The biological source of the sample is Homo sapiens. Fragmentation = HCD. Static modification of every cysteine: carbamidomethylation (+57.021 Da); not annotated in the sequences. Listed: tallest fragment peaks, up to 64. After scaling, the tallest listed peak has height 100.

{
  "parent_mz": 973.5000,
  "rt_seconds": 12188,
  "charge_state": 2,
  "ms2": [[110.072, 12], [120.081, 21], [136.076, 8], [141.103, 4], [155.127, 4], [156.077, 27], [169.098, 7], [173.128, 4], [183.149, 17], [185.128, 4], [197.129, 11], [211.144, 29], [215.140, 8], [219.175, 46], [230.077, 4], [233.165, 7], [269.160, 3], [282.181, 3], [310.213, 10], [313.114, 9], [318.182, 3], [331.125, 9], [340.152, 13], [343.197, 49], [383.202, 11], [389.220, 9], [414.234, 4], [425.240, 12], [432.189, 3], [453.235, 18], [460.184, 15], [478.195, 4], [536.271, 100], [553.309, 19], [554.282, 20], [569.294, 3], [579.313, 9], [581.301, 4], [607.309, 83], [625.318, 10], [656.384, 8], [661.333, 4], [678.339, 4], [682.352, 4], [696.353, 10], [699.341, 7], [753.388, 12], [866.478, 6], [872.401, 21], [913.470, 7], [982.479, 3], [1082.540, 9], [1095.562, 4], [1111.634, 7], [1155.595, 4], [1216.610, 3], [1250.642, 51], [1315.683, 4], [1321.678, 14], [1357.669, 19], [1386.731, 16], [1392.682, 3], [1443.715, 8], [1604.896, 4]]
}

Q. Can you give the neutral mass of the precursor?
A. Taking the proton mass 1.00728 off the m/z and then multiplying by 2 gives 1944.985 Da.

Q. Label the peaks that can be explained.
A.
156.08 y1 +H
269.16 y2 +L
383.20 y3 +N
553.31 y5 +GL
682.35 y6 +E
753.39 y7 +A
866.48 y8 +I
1082.54 y10 +SE
1250.64 y12 +PA
1321.68 y13 +A
661.33 y13++
340.15 b3 +(pyro)-QDL
453.24 b4 +L
554.28 b5 +T
625.32 b6 +A
696.35 b7 +A
536.27 b5-H2O
607.31 b6-H2O
678.34 b7-H2O
425.24 a4
141.10 int AP-CO
169.10 int AP
185.13 int IA
197.13 int LT-H2O
215.14 int LT
569.29 int PASEIA
110.07 H immonium

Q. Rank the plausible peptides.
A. (pyro)-QDLLTAAPASEIAEGLNLH [0.99]

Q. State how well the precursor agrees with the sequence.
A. Theoretical m/z = 973.4969, thus error = +3.2 ppm.

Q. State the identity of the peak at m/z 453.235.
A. Identity of m/z 453.235: b4 - the first 4 residues (QDLL), charge 1+.

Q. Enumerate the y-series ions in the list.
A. y1, y2, y3, y5, y6, y7, y8, y10, y12 and y13.

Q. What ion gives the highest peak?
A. m/z 536.271: b5-H2O, the first 5 residues (QDLLT), charge 1+ after loss of water.